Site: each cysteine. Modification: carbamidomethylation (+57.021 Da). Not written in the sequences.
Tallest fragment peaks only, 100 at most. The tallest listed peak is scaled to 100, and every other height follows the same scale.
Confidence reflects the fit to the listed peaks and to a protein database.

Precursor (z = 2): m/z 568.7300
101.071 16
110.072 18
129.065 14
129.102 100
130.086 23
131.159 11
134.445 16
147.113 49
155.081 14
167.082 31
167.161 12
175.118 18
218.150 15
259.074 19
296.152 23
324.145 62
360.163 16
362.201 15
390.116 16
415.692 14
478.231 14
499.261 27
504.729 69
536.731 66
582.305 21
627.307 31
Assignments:
mz,ion
101.071,imm(Q)
110.072,imm(H)
129.102,y1-H2O
130.086,y1-NH3
147.113,y1
259.074,b2
362.201,y3
390.116,b3
499.261,y4
536.731,precursor-CH4SO++
Sequence: [-17.0265]-QM[+15.9949]MTM[+15.9949]HNTK
P(correct): 55%
Alternative assignments: [-17.0265]-QM[+15.9949]M[+15.9949]TMHNTK (30%); [-17.0265]-QMM[+15.9949]TM[+15.9949]HNTK (10%)
Source protein: ATP synthase F(0) complex subunit a (MT-ATP6, P00846)
Location: 56-64

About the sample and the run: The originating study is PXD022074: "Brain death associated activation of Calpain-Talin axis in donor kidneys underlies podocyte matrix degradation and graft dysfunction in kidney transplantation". Sample species: Homo sapiens. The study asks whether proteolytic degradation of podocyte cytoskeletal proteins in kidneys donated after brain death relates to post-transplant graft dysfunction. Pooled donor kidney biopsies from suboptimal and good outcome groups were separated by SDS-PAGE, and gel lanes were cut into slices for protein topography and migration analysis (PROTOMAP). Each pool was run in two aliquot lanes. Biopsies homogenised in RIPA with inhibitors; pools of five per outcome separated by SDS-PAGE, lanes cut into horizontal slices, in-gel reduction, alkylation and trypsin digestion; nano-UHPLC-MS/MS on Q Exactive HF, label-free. Conditions of this sample: run type: fraction series; material: kidney cortex biopsy, pooled; fraction: gel slice 05. Digestion: trypsin. Run on Q Exactive HF.